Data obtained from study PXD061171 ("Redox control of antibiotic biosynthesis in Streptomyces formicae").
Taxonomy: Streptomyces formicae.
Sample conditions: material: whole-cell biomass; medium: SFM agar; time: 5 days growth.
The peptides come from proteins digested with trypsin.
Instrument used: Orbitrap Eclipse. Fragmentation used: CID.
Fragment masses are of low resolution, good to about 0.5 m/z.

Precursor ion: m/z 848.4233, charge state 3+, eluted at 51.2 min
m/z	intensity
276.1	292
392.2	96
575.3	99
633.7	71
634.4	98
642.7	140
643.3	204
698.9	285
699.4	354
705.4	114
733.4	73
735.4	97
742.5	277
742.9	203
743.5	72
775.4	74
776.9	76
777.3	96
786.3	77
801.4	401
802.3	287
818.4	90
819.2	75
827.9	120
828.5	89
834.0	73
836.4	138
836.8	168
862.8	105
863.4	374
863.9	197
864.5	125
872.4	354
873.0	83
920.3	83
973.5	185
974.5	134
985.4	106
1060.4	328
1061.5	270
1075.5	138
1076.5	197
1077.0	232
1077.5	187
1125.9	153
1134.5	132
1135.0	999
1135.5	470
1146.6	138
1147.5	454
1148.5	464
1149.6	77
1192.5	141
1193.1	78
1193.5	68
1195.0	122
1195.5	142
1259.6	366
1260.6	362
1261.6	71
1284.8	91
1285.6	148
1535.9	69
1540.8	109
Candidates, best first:
1. [TMTpro]-SPSESAPDALHSSTAPEAIDTR (confidence 99%)
PTMs: a TMTpro tag on the N-terminus | Calculated monoisotopic mass: 2542.2472 Da | Precursor mass error: +0.4 ppm | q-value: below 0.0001 | Protein: RNA polymerase sigma factor SigB (KY5_3930, A0A291QBK2) | Residues: 18-39 | Measured neutral mass: 2542.248 Da | Stretches of unproven order: P2-E4, S5-A6, P7-D8, P16-E17, A18-D20, T21-R22
Peak labels: 276.1 is y2 | 575.3 is y5 | 801.4 is y7 | 872.4 is y8 | 973.5 is y9 | 1060.4 is y10 | 1147.5 is y11 | 643.3 is y12^2+ | 1076.5 is y21^2+ | 392.2 is b1 | 705.4 is b4 | 863.4 is b6 | 1075.5 is b8 | 1146.6 is b9 | 1259.6 is b10 | 698.9 is b11^2+ | 742.5 is b12^2+ | 786.3 is b13^2+ | 836.8 is b14^2+ | 985.4 is b17^2+ | 1135.0 is b20^2+ | 633.7 is y12-H2O^2+ | 775.4 is b5-NH3 | 733.4 is b12-H2O^2+ | 776.9 is b13-H2O^2+ | 862.8 is b15-H2O^2+ | 920.3 is b16^2+ or y18^2+ | 974.5 is y9 isotope | 1061.5 is y10 isotope | 1260.6 is b10 isotope